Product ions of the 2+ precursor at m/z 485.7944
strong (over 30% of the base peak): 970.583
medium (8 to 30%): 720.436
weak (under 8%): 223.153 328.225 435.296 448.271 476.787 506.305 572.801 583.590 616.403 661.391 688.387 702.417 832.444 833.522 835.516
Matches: {"HLK[hydroxyisobutyryl]FIAR": "45%", "HLK[hydroxyisobutyryl]FLAR": "45%"}
I/L variants: identical fragment masses.
Assigned peaks for the first candidate:
a2	223.153
prec-H2O²⁺	476.787
y4	506.305
y5	720.436
y6	833.522
prec	970.583

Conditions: The sample was taken from Mus musculus. Sample details: material: kidney. The digesting enzyme was trypsin. The instrument was timsTOF Pro. Note that fragments of known charge are reported as if singly charged.